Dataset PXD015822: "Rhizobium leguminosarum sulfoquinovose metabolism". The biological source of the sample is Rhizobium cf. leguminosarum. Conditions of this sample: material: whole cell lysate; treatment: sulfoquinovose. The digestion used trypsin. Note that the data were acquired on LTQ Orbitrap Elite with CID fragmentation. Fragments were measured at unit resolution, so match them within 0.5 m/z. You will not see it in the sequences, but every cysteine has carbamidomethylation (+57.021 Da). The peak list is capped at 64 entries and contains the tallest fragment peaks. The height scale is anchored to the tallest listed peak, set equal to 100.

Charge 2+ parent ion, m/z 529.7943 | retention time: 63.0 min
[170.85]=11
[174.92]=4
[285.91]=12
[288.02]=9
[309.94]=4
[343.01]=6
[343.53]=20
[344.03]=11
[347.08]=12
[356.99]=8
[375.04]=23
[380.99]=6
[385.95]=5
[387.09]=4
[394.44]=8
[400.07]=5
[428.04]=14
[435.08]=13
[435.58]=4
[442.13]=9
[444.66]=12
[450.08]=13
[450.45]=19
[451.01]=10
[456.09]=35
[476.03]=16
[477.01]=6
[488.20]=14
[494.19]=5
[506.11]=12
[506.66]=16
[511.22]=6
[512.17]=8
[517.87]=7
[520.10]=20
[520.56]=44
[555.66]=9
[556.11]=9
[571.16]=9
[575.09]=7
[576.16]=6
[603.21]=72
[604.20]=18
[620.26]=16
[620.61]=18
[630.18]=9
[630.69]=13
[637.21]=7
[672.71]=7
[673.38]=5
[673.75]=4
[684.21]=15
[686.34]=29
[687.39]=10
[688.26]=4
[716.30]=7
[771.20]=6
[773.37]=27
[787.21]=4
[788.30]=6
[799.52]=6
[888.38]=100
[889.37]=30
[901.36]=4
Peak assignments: 174.92 y1, 288.02 y2, 375.04 y3, 488.20 y4, 603.21 y5, 716.30 y6, 773.37 y7, 888.38 y8, 444.66 y8++, 494.19 y9++, 170.85 b2, 285.91 b3, 343.01 b4, 456.09 b5, 571.16 b6, 684.21 b7, 771.20 b8, 520.56 p-H2O++, 604.20 y5 isotope, 889.37 y8 isotope
Match: AVDGIDLSLR (near certain, 99%)
Calculated monoisotopic mass: 1057.5768 Da
Intensity explained: 52%
Observed mass: 1057.574 Da
Order taken from the database: none